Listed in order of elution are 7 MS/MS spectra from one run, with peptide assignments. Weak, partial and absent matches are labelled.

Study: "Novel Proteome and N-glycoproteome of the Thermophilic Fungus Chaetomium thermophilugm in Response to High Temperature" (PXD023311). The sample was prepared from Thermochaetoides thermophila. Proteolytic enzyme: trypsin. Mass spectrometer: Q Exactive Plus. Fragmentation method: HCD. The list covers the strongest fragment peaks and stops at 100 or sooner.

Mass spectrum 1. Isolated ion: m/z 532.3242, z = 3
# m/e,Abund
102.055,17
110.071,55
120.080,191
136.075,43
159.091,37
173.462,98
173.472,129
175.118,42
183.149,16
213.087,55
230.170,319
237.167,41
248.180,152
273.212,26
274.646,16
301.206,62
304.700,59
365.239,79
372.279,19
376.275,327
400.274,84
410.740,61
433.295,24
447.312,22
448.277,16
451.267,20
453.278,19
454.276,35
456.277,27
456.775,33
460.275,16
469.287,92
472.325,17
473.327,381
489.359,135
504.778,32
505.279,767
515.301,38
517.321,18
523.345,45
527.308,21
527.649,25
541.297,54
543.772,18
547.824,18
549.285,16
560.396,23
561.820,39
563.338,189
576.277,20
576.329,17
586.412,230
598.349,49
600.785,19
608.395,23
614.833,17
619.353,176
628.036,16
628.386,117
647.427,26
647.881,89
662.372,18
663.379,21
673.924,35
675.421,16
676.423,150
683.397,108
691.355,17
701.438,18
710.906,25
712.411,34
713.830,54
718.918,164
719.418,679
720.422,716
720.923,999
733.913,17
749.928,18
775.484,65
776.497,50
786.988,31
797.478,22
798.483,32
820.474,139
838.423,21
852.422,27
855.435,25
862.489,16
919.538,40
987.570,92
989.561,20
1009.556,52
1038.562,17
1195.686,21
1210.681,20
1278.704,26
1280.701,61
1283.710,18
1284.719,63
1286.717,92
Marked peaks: imm Y at 136.08 | intact tag at 230.17 | y2++ at 237.17 | a1 at 273.21 | b1 at 301.21 | a2 at 372.28 | y1 at 376.28 | b2 at 400.27 | y5++ at 410.74 | y6-H2O++ at 451.27 | y6++ at 460.28 | y2 at 473.33 | b3 at 563.34 | y3 at 586.41 | y8++ at 598.35 | y9++ at 647.88 | b4 at 676.42 | b5 at 775.48 | y5 at 820.47 | y6 at 919.54 | b7 at 1009.56 | y8 at 1195.69
Candidates, best first: {"(tmt)-AVYIVPDLPK(tmt) with a sodium ion in place of a proton (+21.982 Da) (unlocalised)": "90%"}
Protein match: Acetyl-coenzyme A synthetase (CTHT_0004420, G0RZW2); Organism: Chaetomium thermophilum

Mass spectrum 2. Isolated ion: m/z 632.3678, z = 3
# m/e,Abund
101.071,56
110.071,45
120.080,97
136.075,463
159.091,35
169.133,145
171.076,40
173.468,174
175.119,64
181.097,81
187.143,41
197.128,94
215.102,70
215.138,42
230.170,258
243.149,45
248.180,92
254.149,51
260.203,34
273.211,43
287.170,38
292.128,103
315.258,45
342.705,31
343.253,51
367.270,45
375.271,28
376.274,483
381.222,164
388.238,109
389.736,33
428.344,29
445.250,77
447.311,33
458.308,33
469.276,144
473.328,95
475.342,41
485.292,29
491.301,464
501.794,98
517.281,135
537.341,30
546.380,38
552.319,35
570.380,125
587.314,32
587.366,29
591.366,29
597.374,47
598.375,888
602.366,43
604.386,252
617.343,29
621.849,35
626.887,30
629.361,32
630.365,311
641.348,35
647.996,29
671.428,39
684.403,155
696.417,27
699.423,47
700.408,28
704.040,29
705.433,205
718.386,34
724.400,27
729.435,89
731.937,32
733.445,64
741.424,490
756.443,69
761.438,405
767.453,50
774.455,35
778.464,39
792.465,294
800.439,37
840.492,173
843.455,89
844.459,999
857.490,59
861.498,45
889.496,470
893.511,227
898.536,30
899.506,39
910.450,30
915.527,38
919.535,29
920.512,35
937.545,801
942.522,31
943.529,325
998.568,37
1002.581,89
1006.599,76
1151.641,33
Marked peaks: imm Q at 101.07 | imm Y at 136.08 | intact tag at 230.17 | y1 at 376.27 | b2 at 388.24 | b3 at 485.29 | y2 at 491.30 | a4 at 570.38 | b4 at 598.38 | y3 at 604.39 | y4 at 705.43 | a5 at 733.45 | b5 at 761.44 | y5-H2O at 774.46 | y5 at 792.47 | a6 at 861.50 | b6 at 889.50 | y6 at 893.51 | b7 at 1002.58 | y7 at 1006.60
Candidates, best first: {"(tmt)-SAPLYQLTSTLN(deam)K(tmt)": "99%"}
Formula: C80[13C]8H145N17[15N]2O26; Protein match: alpha-amylase (CTHT_0020660, G0S3D9); Organism: Chaetomium thermophilum

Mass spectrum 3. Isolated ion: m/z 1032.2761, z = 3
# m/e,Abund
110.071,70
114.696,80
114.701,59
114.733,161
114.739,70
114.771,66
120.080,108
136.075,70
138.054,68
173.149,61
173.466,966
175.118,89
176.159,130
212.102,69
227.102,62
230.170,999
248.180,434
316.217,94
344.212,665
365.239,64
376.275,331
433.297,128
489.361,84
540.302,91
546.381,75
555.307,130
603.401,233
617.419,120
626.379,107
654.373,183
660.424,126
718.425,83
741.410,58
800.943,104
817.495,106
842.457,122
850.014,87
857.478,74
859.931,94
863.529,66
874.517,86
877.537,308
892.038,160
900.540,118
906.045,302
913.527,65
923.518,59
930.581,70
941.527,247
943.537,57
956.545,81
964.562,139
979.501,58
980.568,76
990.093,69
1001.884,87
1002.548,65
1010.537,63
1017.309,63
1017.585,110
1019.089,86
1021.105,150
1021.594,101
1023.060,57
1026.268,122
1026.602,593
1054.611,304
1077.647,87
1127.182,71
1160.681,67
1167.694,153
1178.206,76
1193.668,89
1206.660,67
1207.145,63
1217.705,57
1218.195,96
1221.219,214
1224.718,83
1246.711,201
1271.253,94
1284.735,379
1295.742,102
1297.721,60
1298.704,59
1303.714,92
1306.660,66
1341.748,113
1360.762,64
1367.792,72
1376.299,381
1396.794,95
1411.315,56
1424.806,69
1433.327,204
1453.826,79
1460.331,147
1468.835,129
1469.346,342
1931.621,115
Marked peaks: internal PN at 212.10 | intact tag at 230.17 | a1 at 316.22 | b1 at 344.21 | y1 at 376.28 | y2 at 489.36 | b3 at 555.31 | y3 at 603.40 | a4 at 626.38 | b4 at 654.37 | y4 at 718.43 | b5 at 741.41 | y5 at 817.50 | b6 at 842.46 | y10++ at 850.01 | b13++ at 877.54 | y11++ at 900.54 | a7 at 913.53 | b7-H2O at 923.52 | y6 at 930.58 | b7 at 941.53 | y13++ at 964.56 | b15++ at 1019.09 | y14++ at 1021.11 | p-H2O+++ at 1026.27 | p-NH3+++ at 1026.60 | b8 at 1054.61 | y15++ at 1077.65 | y16++ at 1127.18 | b9 at 1167.69 | y18++ at 1221.22 | b10 at 1224.72 | b19++ at 1246.71 | b11 at 1295.74 | b20++ at 1303.71 | y9 at 1341.75 | y21-NH3++ at 1367.79 | y21++ at 1376.30 | b12 at 1396.79
Candidates, best first: {"(tmt)-NPNVSTVILGATK(tmt)PE(cam)QIVDNLK(tmt)": "70%"}

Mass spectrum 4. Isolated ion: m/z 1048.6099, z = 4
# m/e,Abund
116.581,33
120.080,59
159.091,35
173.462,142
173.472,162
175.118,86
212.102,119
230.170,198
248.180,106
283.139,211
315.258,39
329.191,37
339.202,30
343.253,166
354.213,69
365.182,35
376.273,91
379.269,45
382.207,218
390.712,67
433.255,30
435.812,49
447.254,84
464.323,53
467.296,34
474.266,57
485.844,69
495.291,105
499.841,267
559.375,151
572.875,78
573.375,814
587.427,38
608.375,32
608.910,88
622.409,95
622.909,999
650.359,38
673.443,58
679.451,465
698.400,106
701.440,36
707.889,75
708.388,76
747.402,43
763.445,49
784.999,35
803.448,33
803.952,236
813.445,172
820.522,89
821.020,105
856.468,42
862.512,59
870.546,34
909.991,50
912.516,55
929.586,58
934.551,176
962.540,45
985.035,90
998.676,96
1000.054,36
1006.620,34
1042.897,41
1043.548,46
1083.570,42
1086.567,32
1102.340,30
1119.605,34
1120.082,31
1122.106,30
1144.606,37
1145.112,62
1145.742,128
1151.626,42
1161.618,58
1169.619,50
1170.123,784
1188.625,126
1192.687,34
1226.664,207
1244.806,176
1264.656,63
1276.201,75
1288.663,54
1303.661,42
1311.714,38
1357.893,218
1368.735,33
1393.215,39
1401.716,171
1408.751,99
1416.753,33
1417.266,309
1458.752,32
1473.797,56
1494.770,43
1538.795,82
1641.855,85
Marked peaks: imm F at 120.08 | y1 at 175.12 | internal PN at 212.10 | intact tag at 230.17 | internal PNA at 283.14 | internal PLQ at 339.20 | b3++ at 379.27 | internal PNAV at 382.21 | b4++ at 435.81 | b5++ at 464.32 | y4 at 474.27 | internal PNAVI at 495.29 | b6++ at 499.84 | b7++ at 573.38 | b1 at 587.43 | b8++ at 622.91 | b9++ at 679.45 | internal PNEK(tmt) at 698.40 | b11++ at 785.00 | y7 at 813.45 | b12++ at 820.52 | b12++ isotope at 821.02 | y8 at 912.52 | b6 at 998.68 | y15++ at 1000.05 | b7 at 1145.74 | y18-NH3++ at 1161.62 | y18++ at 1170.12 | y10 at 1188.63 | y19++ at 1226.66 | b8 at 1244.81 | y20++ at 1276.20 | y11 at 1303.66 | y21++ at 1311.71 | b9 at 1357.89 | y22++ at 1368.74 | y23-NH3++ at 1408.75 | y23++ at 1417.27 | y24++ at 1473.80 | y14 at 1641.86
Candidates, best first: {"(tmt)-K(tmt)VALGAFVLPNAVIPNEK(tmt)PLQDFEVPLEAVER selected as M+1": "99%"}
Formula: C186[13C]12H320N43[15N]3O52; Protein match: Endonuclease (CTHT_0069470, G0SHB9); Organism: Chaetomium thermophilum

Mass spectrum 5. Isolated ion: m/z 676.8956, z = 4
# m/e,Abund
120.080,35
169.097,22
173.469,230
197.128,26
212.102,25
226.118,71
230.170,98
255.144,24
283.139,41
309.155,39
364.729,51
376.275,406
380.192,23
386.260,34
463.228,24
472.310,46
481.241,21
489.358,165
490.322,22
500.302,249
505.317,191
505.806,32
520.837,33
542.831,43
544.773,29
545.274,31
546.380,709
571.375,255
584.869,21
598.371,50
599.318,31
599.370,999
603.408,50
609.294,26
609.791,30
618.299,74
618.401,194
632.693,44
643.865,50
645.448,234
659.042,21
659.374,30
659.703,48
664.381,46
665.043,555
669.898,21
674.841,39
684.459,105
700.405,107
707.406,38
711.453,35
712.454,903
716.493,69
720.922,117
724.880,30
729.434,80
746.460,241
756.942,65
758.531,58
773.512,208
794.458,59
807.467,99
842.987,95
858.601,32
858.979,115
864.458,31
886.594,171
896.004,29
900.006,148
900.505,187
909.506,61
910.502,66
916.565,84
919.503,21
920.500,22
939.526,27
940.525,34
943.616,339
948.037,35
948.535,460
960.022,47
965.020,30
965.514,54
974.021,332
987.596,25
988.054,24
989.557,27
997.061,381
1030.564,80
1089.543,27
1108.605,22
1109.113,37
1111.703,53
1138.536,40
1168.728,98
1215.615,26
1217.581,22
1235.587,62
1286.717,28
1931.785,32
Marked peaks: imm F at 120.08 | internal PN at 212.10 | intact tag at 230.17 | internal PNA at 283.14 | internal PPN at 309.16 | y1 at 376.28 | internal PPNA at 380.19 | b2 at 386.26 | a4 at 472.31 | internal PPNAT at 481.24 | y2 at 489.36 | b4 at 500.30 | y3 at 546.38 | a5 at 571.38 | b5 at 599.37 | y9++ at 643.87 | y4 at 645.45 | a6 at 684.46 | y10++ at 700.41 | b6 at 712.45 | y11++ at 756.94 | y5 at 758.53 | y12++ at 807.47 | y13++ at 842.99 | y14++ at 900.01 | y14++ isotope at 900.51 | y15-H2O++ at 939.53 | y15++ at 948.54 | y16-H2O++ at 988.05 | y16++ at 997.06 | y9 at 1286.72
Candidates, best first: {"(tmt)-GVGGVIPPNATLIFETELVGIK(tmt) and a sodium ion in place of a proton (+21.982 Da), position not fixed by the fragments": "90%"}
Protein match: peptidylprolyl isomerase (CTHT_0068320, G0SH14); Organism: Chaetomium thermophilum

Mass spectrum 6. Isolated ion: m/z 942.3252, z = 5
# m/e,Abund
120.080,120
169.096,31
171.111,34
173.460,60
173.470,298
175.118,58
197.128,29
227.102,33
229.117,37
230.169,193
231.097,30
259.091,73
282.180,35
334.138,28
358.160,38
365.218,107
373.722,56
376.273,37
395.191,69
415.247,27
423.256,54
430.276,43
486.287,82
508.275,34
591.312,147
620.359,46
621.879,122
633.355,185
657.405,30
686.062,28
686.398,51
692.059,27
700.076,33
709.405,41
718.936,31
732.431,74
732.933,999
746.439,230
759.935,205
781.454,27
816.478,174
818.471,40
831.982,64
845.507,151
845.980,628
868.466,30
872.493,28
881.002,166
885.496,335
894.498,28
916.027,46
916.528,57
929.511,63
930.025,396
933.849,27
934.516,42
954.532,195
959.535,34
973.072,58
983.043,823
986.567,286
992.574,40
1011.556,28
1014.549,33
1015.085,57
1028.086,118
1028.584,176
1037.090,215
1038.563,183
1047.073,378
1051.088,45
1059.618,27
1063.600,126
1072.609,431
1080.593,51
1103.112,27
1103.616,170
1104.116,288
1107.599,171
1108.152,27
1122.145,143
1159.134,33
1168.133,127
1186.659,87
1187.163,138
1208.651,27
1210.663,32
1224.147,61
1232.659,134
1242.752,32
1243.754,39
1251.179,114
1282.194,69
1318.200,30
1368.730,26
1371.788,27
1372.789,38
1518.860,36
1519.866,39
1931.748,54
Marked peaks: imm F at 120.08 | internal PA at 169.10 | internal AV at 171.11 | y1 at 175.12 | internal PE at 227.10 | internal VE at 229.12 | intact tag at 230.17 | internal EE-CO at 231.10 | internal EE at 259.09 | internal PAL at 282.18 | internal GFE at 334.14 | internal VEE at 358.16 | internal PEPA at 395.19 | b2 at 415.25 | y4 at 430.28 | b3 at 486.29 | internal PEPAL at 508.28 | internal FDK(tmt) at 620.36 | y9++ at 621.88 | b4 at 633.36 | y6 at 657.41 | y10++ at 686.40 | b9++ at 732.93 | b5 at 746.44 | y11++ at 759.94 | b10++ at 781.45 | y12++ at 816.48 | b6 at 845.51 | b11++ at 845.98 | y8-NH3 at 868.47 | y13-NH3++ at 872.49 | y13++ at 881.00 | y8 at 885.50 | b12++ at 894.50 | b13++ at 930.03 | y14++ at 954.53 | y15++ at 983.04 | b14++ at 986.57 | b7 at 992.57 | b15-H2O++ at 1028.09 | b15-NH3++ at 1028.58 | b15++ at 1037.09 | y16-NH3++ at 1038.56 | y16++ at 1047.07 | b16-H2O++ at 1063.60 | b16++ at 1072.61 | y17++ at 1103.62 | y17++ isotope at 1104.12 | b8 at 1107.60 | b17++ at 1122.15 | y18-H2O++ at 1159.13 | y18++ at 1168.13 | b18++ at 1186.66 | b18++ isotope at 1187.16 | y19-NH3++ at 1224.15 | y19++ at 1232.66 | y9 at 1242.75 | y9 isotope at 1243.75 | b19++ at 1251.18 | y20++ at 1282.19 | y10 at 1371.79 | y10 isotope at 1372.79 | y11 at 1518.86 | y11 isotope at 1519.87
Candidates, best first: {"(tmt)-GQAFIVFDK(tmt)PEPALTAVEELQGFELFEK(tmt)PMQVALAR selected as M+1": "99%"}
Formula: C210[13C]12H348N47[15N]3O59S; Protein match: RRM domain-containing protein (CTHT_0033900, G0S622); Organism: Chaetomium thermophilum

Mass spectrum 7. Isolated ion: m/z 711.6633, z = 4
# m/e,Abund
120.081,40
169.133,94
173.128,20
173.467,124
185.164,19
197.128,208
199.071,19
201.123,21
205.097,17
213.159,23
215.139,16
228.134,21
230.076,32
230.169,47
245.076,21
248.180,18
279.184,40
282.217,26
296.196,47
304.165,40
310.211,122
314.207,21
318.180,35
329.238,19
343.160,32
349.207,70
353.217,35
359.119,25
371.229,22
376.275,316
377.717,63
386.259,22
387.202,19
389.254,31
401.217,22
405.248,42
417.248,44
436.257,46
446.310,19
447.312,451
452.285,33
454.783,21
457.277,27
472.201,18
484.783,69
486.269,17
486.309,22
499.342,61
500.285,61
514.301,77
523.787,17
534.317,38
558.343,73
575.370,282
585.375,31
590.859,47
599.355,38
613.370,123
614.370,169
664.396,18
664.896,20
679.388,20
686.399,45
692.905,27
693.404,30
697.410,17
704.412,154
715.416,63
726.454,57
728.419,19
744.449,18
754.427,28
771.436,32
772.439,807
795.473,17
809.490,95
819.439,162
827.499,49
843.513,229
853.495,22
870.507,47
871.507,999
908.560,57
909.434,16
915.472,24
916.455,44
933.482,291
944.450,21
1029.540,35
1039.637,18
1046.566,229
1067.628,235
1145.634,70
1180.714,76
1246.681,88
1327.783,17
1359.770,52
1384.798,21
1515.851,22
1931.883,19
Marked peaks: imm F at 120.08 | internal VP-CO at 169.13 | internal TV-CO at 173.13 | internal VI-CO at 185.16 | internal VP at 197.13 | internal TV at 201.12 | internal FG at 205.10 | internal VI at 213.16 | internal LT at 215.14 | internal LN at 228.13 | internal ND at 230.08 | intact tag at 230.17 | internal DE at 245.08 | internal VPV at 296.20 | internal FGV at 304.17 | internal PVI at 310.21 | internal VLT at 314.21 | internal IFG at 318.18 | b1 at 329.24 | internal LND at 343.16 | internal GVPV at 353.22 | internal NDE at 359.12 | internal GVLT at 371.23 | y1 at 376.28 | b2 at 386.26 | y5-H2O++ at 401.22 | internal VIFG at 417.25 | y2 at 447.31 | internal PVIF at 457.28 | internal LNDE at 472.20 | b3 at 499.34 | internal PVIFG at 514.30 | y7++ at 523.79 | y3-NH3 at 558.34 | y3 at 575.37 | internal PVIFGV at 613.37 | b4 at 614.37 | y4-H2O at 686.40 | b5-H2O at 697.41 | y4 at 704.41 | b5 at 715.42 | b6-H2O at 754.43 | b6 at 772.44 | y5 at 819.44 | a7 at 843.51 | b7-H2O at 853.50 | b7 at 871.51 | y6-H2O at 915.47 | y6-NH3 at 916.46 | y6 at 933.48 | y7-NH3 at 1029.54 | a9 at 1039.64 | y7 at 1046.57 | b9 at 1067.63 | y8 at 1145.63 | b10 at 1180.71 | y9 at 1246.68 | b11 at 1327.78 | y10 at 1359.77 | b12 at 1384.80 | y12 at 1515.85
Candidates, best first: {"(tmt)-VGLDTGVPVIFGVLTVLNDEQAK(tmt) selected as M+1": "99%"}
Formula: C124[13C]8H218N28[15N]2O38; Protein match: 6,7-dimethyl-8-ribityllumazine synthase (CTHT_0010210, G0S0J2); Organism: Chaetomium thermophilum